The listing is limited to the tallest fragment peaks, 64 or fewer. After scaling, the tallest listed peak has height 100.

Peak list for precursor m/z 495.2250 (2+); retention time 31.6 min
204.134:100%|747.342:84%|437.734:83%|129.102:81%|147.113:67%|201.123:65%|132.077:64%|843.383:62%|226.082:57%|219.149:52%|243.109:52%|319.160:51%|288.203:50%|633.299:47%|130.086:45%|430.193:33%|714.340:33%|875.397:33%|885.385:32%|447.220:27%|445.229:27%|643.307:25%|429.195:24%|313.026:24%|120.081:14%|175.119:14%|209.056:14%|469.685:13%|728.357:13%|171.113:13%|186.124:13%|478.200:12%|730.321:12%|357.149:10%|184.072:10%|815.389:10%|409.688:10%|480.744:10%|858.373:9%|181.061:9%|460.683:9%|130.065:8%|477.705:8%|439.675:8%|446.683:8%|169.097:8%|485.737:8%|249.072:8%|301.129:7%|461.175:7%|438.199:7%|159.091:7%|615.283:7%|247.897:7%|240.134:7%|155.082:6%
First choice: NQNWQDGK, 0.99
Mods: none | Chemical formula: C41H60N14O15 | Calculated mass: 988.4363 Da | Precursor mass error: -0.8 ppm | Backbone bonds with an ion: 7 of 7 | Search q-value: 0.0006 | Protein: Filamin-B (FLNB, O75369) | Protein positions: 162-169 | Species: Homo sapiens | Measured neutral mass: 988.435 Da | Termini: one end was not made by the enzyme
Annotation: 129.102 (y(1)-H2O) | 130.086 (y(1)-NH3) | 147.113 (y(1)) | 159.091 (imm W) | 186.124 (y(2)-H2O) | 204.134 (y(2)) | 226.082 (b(2)-NH3) | 243.109 (b(2)) | 301.129 (int NW) | 319.160 (y(3)) | 357.149 (b(3)) | 429.195 (y(7)-H2O²⁺) | 430.193 (y(4)-NH3) | 438.199 (y(7)²⁺) | 447.220 (y(4)) | 615.283 (y(5)-H2O) | 633.299 (y(5)) | 730.321 (y(6)-NH3) | 747.342 (y(6)) | 858.373 (y(7)-NH3) | 875.397 (y(7))

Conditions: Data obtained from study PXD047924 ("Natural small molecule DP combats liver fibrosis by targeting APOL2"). Sample species: Homo sapiens. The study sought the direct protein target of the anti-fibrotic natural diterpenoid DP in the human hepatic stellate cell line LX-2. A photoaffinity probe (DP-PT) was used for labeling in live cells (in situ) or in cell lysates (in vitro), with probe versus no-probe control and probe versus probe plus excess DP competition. Sample details: strain: LX-2; material: hepatic stellate cell lysate (in vitro labeling); comparison: 20 µM DP-PT probe versus 20 µM DP-PT probe plus 100 µM DP. Peptides were generated by digestion with trypsin. Note that the data were acquired on Q Exactive with HCD fragmentation.